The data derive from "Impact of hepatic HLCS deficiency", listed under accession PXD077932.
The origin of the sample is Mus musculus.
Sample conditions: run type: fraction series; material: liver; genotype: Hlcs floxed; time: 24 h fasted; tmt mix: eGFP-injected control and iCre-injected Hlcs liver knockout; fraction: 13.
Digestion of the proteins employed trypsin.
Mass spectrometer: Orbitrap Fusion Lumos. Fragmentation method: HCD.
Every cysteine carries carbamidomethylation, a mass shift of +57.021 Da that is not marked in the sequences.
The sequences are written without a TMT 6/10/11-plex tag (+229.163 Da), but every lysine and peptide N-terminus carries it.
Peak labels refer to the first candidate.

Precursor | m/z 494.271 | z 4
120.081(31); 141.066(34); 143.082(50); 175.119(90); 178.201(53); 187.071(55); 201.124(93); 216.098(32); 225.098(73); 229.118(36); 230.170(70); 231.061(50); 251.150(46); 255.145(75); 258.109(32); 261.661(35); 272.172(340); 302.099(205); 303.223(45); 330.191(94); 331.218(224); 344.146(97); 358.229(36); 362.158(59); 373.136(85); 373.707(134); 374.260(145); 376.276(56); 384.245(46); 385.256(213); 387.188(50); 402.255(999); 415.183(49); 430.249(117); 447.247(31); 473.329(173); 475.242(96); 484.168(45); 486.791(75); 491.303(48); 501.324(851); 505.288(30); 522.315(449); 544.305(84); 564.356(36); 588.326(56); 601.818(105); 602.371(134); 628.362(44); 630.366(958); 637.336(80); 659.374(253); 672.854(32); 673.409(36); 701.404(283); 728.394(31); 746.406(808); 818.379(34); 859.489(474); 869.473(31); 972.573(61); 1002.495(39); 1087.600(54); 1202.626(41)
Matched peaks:
internal-AA	143.082
y1	175.119
internal-AD	187.071
internal-IS	201.124
internal-SH	225.098
internal-VE	229.118
intact tag	230.170
internal-DD	231.061
internal-HL	251.150
y2-NH3	255.145
internal-AAD	258.109
y4 2+	261.661
y2	272.172
internal-ADD	302.099
a1	303.223
y5 2+	330.191
b1	331.218
internal-DDI	344.146
internal-SHH	362.158
internal-AADD	373.136
y6 2+	373.707
a2	374.260
b2-H2O	384.245
y3	385.256
b2	402.255
internal-ADDI	415.183
y7 2+	430.249
a3	473.329
internal-ISHH	475.242
y8 2+	486.791
b3	501.324
y4-NH3	505.288
y4	522.315
y9 2+	544.305
y10 2+	601.818
a4	602.371
b4	630.366
y11 2+	637.336
y5	659.374
y12 2+	672.854
a5	673.409
b5	701.404
y6-H2O	728.394
y6	746.406
y7	859.489
y8	972.573
b8	1002.495
y9	1087.600
y10	1202.626
Call: TAVEAADDIISHHLPR
Probability: 99%
Molecular formula: C83[13C]4H141N24[15N]O27
Theoretical neutral mass: 1973.0533 Da
Intensity explained: 93%
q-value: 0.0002
Source protein: Probable imidazolonepropionase (Amdhd1, Q9DBA8)
Protein positions: 199-214
Residues the ladder does not order: none